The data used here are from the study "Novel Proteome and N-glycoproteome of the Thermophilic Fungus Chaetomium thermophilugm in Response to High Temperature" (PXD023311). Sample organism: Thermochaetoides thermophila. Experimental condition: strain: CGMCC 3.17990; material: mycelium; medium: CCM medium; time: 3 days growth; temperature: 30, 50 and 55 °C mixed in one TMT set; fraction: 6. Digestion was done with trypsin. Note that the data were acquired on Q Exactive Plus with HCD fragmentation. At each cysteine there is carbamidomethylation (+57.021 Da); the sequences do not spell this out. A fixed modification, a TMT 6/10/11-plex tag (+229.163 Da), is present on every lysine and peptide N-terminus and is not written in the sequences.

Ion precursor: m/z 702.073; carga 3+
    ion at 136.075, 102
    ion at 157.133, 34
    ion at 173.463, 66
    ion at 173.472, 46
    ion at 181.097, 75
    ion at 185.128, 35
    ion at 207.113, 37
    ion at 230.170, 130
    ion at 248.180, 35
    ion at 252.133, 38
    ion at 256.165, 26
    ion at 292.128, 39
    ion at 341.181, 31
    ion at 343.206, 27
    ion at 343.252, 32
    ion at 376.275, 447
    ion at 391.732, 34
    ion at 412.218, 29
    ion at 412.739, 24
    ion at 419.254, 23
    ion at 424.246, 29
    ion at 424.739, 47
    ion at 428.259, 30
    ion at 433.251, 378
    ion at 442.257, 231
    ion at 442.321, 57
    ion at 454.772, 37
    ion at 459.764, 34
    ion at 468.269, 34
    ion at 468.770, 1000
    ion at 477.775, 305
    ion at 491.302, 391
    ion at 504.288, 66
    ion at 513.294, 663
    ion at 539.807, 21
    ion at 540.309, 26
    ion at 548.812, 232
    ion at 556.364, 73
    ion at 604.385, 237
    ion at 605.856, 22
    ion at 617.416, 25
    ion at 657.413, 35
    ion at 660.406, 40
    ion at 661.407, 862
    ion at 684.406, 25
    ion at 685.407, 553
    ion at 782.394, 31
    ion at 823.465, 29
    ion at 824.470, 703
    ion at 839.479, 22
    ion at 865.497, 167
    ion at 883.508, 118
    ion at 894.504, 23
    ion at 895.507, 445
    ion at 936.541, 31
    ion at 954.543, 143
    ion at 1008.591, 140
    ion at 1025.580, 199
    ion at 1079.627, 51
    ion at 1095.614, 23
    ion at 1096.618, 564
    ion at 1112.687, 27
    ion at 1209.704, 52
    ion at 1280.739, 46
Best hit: IVNEPTAAAIAYGLDK
Confidence: 99%
Next best: none
Elemental formula: C90[13C]8H160N20[15N]2O28
Calculated monoisotopic mass: 2103.1982 Da
Explained intensity: 61%
Bonds covered: 14 of 15
Protein: Endoplasmic reticulum chaperone BiP (CTHT_0044200, G0S916)
Location: 208-223
Measured neutral mass: 2103.197 Da
Order taken from the database: P5-T6
Peak identities:
    ion at 136.075, 102 (immonium Y)
    ion at 157.133, 34 (int. AI-28)
    ion at 173.463, 66 (none)
    ion at 173.472, 46 (none)
    ion at 181.097, 75 (none)
    ion at 185.128, 35 (int. AI)
    ion at 207.113, 37 (none)
    ion at 230.170, 130 (tag ion)
    ion at 248.180, 35 (none)
    ion at 252.133, 38 (none)
    ion at 256.165, 26 (int. AAI)
    ion at 292.128, 39 (int. AYG)
    ion at 341.181, 31 (int. PTAA)
    ion at 343.206, 27 (none)
    ion at 343.252, 32 (b1)
    ion at 376.275, 447 (y1)
    ion at 391.732, 34 (none)
    ion at 412.218, 29 (int. PTAAA)
    ion at 412.739, 24 (y5^2+)
    ion at 419.254, 23 (none)
    ion at 424.246, 29 (none)
    ion at 424.739, 47 (none)
    ion at 428.259, 30 (none)
    ion at 433.251, 378 (none)
    ion at 442.257, 231 (none)
    ion at 442.321, 57 (b2)
    ion at 454.772, 37 (none)
    ion at 459.764, 34 (none)
    ion at 468.269, 34 (none)
    ion at 468.770, 1000 (none)
    ion at 477.775, 305 (none)
    ion at 491.302, 391 (y2)
    ion at 504.288, 66 (none)
    ion at 513.294, 663 (none)
    ion at 539.807, 21 (none)
    ion at 540.309, 26 (none)
    ion at 548.812, 232 (none)
    ion at 556.364, 73 (b3)
    ion at 604.385, 237 (y3)
    ion at 605.856, 22 (none)
    ion at 617.416, 25 (none)
    ion at 657.413, 35 (a4)
    ion at 660.406, 40 (none)
    ion at 661.407, 862 (y4)
    ion at 684.406, 25 (none)
    ion at 685.407, 553 (b4)
    ion at 782.394, 31 (none)
    ion at 823.465, 29 (none)
    ion at 824.470, 703 (y5)
    ion at 839.479, 22 (none)
    ion at 865.497, 167 (b6-18)
    ion at 883.508, 118 (b6)
    ion at 894.504, 23 (none)
    ion at 895.507, 445 (y6)
    ion at 936.541, 31 (b7-18)
    ion at 954.543, 143 (b7)
    ion at 1008.591, 140 (y7)
    ion at 1025.580, 199 (b8)
    ion at 1079.627, 51 (y8)
    ion at 1095.614, 23 (none)
    ion at 1096.618, 564 (b9)
    ion at 1112.687, 27 (none)
    ion at 1209.704, 52 (b10)
    ion at 1280.739, 46 (b11)